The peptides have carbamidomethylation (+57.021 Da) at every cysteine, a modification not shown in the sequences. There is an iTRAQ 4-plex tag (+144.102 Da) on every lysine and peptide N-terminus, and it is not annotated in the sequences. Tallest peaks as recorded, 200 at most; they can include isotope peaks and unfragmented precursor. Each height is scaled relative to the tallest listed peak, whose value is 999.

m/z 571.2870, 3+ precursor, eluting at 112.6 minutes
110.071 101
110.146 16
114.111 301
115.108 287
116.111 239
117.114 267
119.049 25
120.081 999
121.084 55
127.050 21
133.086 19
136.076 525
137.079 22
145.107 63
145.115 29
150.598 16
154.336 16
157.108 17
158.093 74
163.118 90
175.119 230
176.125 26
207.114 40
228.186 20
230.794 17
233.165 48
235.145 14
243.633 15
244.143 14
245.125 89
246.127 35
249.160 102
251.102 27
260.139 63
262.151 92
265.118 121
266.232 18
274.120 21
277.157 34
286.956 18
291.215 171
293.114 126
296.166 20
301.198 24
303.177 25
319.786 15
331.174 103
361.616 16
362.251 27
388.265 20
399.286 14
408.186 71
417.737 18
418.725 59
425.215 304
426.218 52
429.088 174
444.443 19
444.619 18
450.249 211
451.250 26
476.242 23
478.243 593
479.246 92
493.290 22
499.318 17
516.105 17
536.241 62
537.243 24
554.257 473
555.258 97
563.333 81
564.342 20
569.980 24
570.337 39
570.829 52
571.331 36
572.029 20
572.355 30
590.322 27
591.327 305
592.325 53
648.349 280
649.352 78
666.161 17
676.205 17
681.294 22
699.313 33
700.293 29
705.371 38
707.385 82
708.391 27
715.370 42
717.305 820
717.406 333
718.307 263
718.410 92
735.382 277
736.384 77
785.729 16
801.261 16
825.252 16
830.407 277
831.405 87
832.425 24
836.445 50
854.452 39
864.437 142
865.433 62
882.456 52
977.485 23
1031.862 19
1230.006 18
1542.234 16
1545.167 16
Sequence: DAFLGSFLYEYSR
Estimated confidence: high
Lower-ranked matches: -
Formula: C78[13C]3H114N17[15N]O23
Cleavages seen: 11 of 12
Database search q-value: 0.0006
Precursor neutral mass: 1710.839 Da
Order taken from the database: L8-Y9
What each peak is: {"175.119": "y1", "262.151": "y2", "425.215": "y3", "554.257": "y4", "830.407": "y6", "977.485": "y7", "260.139": "b1", "331.174": "b2", "478.243": "b3", "591.327": "b4", "648.349": "b5", "735.382": "b6", "882.456": "b7", "157.108": "y1-H2O", "158.093": "y1-NH3", "244.143": "y2-H2O", "245.125": "y2-NH3", "408.186": "y3-NH3", "699.313": "y5-H2O", "700.293": "y5-NH3", "864.437": "b7-H2O", "303.177": "a2", "450.249": "a3", "563.333": "a4", "707.385": "a6", "854.452": "a7", "249.160": "internal-LY-CO", "251.102": "internal-YS", "265.118": "internal-YE-CO", "277.157": "internal-LY", "293.114": "internal-YE", "120.081": "imm F", "136.076": "imm Y", "114.111": "reporter", "115.108": "reporter", "116.111": "reporter", "117.114": "reporter", "121.084": "imm F isotope", "137.079": "imm Y isotope", "246.127": "y2-NH3 isotope", "426.218": "y3 isotope", "451.250": "a3 isotope", "479.246": "b3 isotope", "555.258": "y4 isotope", "649.352": "b5 isotope", "708.391": "a6 isotope", "736.384": "b6 isotope", "831.405": "y6 isotope", "865.433": "b7-H2O isotope"}

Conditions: The sample was prepared from Homo sapiens. iTRAQ 4-plex labelled peptides from HCT116 clones, SCX fractionation, reversed-phase LC-MS/MS on LTQ Orbitrap Velos with HCD (and CID) fragmentation. Sample details: strain: HCT116; material: cells; health: colorectal cancer; itraq mix: metastatic clone (116, 117) vs non-metastatic parent clone (114, 115). Digestion enzyme: trypsin. The spectra were recorded on LTQ Orbitrap Velos.